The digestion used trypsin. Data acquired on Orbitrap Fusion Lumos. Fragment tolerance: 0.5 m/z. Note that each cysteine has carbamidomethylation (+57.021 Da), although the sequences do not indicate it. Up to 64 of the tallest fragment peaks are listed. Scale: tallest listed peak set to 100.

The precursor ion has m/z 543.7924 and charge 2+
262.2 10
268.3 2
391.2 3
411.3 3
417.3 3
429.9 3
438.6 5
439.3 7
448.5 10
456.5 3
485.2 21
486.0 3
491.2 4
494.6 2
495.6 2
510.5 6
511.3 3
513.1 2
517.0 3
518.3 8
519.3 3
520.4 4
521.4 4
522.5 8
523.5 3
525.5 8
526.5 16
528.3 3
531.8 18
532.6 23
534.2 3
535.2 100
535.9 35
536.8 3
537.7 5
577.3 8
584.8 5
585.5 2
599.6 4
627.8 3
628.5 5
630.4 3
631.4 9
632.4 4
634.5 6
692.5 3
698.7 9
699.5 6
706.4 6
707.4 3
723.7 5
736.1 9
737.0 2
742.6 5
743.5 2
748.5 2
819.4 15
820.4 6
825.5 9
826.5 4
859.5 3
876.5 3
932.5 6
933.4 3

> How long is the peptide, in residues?
Peptide length = 10 residues.

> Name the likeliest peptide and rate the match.
1. LLPSVGEESR	probable

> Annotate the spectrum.
y2 262.2, y3 391.2, y4 520.4, y5 577.3, b4 411.3, b5 510.5, b8 825.5, prec-H2O 2+ 535.2, b8 isotope 826.5

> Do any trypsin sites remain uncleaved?
The peptide contains none.

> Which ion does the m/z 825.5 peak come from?
The ion b8 accounts for m/z 825.5: the first 8 residues (LLPSVGEE), charge 1+.

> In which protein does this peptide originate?
MORC family CW-type zinc finger 4 (Morc4, A0ABK0LBQ1), residues 531 to 540; number of other genes with the same peptide: 1.